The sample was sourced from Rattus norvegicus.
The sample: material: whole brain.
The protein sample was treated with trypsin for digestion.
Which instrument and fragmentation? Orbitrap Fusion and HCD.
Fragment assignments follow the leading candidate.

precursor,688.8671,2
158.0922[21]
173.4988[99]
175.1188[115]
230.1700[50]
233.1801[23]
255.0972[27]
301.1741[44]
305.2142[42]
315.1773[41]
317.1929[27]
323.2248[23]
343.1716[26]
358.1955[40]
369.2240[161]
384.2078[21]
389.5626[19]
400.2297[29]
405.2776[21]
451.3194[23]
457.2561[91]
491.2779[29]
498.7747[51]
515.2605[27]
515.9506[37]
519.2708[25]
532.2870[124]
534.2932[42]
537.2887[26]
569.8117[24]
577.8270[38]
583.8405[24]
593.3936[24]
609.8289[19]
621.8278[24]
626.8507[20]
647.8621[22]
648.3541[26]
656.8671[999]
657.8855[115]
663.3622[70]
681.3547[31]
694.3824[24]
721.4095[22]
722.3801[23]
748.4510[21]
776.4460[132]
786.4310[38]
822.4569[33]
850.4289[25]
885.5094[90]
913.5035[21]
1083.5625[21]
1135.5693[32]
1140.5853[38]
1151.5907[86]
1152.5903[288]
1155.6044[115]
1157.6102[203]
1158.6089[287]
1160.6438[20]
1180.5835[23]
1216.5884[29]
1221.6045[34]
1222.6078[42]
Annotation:
158.0922  y1-NH3
175.1188  y1
305.2142  tag ion
317.1929  y3
400.2297  y4-CH4SO
457.2561  b6^2
491.2779  b2
537.2887  y5-CH4SO
656.8671  p-CH4SO^2
663.3622  b4
721.4095  y7-CH4SO
748.4510  a5
776.4460  b5
822.4569  y8-CH4SO
885.5094  a6
913.5035  b6
Candidate peptides:
1. [TMTpro]-GETALHM[Oxidation]AAR | 0.90
PTMs: a TMTpro tag on the N-terminus and oxidation on M7; Calculated monoisotopic mass: 1375.7203 Da; Precursor error: -0.5 ppm; Intensity explained: 40%; Cleavages seen: 6 of 9